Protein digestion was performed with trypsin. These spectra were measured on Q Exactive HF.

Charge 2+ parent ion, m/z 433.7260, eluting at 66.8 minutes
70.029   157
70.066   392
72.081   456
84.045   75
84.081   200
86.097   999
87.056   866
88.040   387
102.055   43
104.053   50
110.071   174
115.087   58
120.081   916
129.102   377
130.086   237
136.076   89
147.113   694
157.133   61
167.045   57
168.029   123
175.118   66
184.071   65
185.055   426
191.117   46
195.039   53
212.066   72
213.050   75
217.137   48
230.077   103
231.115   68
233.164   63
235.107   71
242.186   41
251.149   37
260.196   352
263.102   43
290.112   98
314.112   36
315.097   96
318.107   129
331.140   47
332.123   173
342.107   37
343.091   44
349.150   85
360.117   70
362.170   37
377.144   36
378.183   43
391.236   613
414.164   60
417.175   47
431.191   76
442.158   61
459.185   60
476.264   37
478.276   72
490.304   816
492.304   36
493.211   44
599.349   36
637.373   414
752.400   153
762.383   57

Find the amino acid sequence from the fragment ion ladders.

Precursor (2+) at m/z 433.7260: neutral mass 865.437 Da.

For the y series, read from the C-terminus and start from water plus a proton (19.018):
y1 147.113: +128.095 = K
y2 260.196: +113.083 = L/I
y3 391.236: +131.040 = M
y4 490.304: +99.068 = V
y5 637.373: +147.069 = F
y6 752.400: +115.027 = D
Subtract the last y ion from the whole peptide (MH+): 114.04 = N

b series, N-terminal residue first, counted from a proton (1.007):
b2 230.077: +229.070 = tentatively D + N, order unknown
b3 377.144: +147.067 = F

Calculated mass 865.437 Da; matched peptide NDFVMIK. The mass differences alone cannot distinguish L from I.

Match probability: 0.99
Ion assignments: 147.113 [y1] | 260.196 [y2] | 391.236 [y3] | 490.304 [y4] | 637.373 [y5] | 752.400 [y6] | 230.077 [b2] | 377.144 [b3] | 129.102 [y1-H2O] | 130.086 [y1-NH3] | 242.186 [y2-H2O] | 212.066 [b2-H2O] | 213.050 [b2-NH3] | 360.117 [b3-NH3] | 459.185 [b4-NH3] | 87.056 [a1] | 349.150 [a3] | 231.115 [int. VM] | 235.107 [int. DF-CO] | 263.102 [int. DF] | 362.170 [int. DFV] | 378.183 [int. FVM] | 493.211 [int. DFVM] | 72.081 [imm. V] | 84.081 [imm. K-NH3] | 86.097 [imm. L/I] | 88.040 [imm. D] | 104.053 [imm. M] | 120.081 [imm. F]